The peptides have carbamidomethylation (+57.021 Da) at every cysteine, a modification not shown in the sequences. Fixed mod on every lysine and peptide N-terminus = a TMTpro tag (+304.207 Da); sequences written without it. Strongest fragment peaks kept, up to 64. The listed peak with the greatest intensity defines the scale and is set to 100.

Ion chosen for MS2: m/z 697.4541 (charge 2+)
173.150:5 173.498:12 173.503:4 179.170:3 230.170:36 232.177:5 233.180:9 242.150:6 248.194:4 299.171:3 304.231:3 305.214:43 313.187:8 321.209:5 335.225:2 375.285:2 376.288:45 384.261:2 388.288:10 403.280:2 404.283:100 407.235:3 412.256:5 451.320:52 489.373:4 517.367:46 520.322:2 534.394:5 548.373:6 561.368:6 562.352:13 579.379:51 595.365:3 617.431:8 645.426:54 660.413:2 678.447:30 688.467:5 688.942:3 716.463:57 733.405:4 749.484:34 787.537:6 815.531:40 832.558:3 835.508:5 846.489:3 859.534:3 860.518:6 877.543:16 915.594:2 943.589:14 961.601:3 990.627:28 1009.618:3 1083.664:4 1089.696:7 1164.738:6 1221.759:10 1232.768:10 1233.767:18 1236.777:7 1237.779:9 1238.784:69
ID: VLQAVQK, more likely than not, 75%
Neutral mass: 1392.894 Da
Annotated peaks: b1 404.283 | b4 716.463 | b3 645.426 | y1 451.320 | y2 579.379 | b2 517.367 | a1 376.288 | whole tag 305.214 | b5 815.531 | y4 749.484 | y3 678.447 | y6 990.627 | y5 877.543 | b6 943.589 | y2-NH3 562.352 | internal-LQA 313.187 | a3 617.431 | y5-NH3 860.518 | y2-H2O 561.368 | a5 787.537 | internal-LQ 242.150 | internal-LQAV 412.256 | a4 688.467 | a2 489.373 | p-NH3²⁺ 688.942 | internal-QAV 299.171 | a6 915.594

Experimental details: The sample derives from Rattus norvegicus. Experimental condition: material: whole brain. Enzyme used for proteolysis: trypsin. How were the spectra acquired? On Orbitrap Fusion, using HCD.